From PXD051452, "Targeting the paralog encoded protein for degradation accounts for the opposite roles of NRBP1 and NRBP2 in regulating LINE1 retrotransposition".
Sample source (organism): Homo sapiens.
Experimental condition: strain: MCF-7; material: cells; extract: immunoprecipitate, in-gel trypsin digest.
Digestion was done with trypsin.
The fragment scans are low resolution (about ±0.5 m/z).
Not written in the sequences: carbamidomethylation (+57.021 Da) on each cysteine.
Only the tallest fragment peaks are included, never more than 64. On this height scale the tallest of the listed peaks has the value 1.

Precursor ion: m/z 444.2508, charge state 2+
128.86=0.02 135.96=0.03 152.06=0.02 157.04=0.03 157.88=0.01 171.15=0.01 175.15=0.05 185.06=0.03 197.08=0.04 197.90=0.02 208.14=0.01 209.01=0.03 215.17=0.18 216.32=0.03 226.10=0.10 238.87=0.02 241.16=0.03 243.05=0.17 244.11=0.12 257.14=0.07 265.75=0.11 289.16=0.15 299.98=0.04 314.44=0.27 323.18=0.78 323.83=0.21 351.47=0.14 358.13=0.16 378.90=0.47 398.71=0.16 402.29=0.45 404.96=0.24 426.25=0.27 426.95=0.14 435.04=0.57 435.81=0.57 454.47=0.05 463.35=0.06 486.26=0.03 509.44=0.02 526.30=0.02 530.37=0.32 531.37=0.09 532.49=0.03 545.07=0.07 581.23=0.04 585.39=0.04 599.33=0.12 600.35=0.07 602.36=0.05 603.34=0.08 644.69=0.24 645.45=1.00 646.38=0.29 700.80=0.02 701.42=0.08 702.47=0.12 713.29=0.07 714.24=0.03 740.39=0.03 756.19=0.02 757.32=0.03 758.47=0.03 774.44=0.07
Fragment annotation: {"y1 +R": 175.15, "y2 +N": 289.16, "y3 +L": 402.29, "y4 +K": 530.37, "y4(2+)": 265.75, "y5 +D": 645.45, "y5(2+)": 323.18, "y6 +E": 774.44, "b2 +LE": 243.05, "b3 +D": 358.13, "b4 +K": 486.26, "b5 +L": 599.33, "b6 +N": 713.29, "y1-H2O": 157.04, "y6-NH3": 757.32, "y6-H2O(2+)": 378.90, "b2-NH3": 226.10, "a2": 215.17, "precursor-H2O(2+)": 435.04, "y4+i": 531.37, "y5+i": 646.38, "b6+i": 714.24}
Sequence: LEDKLNR
Chance of being right: 0.85
Monoisotopic mass: 886.4872 Da
Precursor error: -0.2 ppm
Bonds covered: 6 of 6
Neutral mass: 886.487 Da
Order not shown by the fragments: none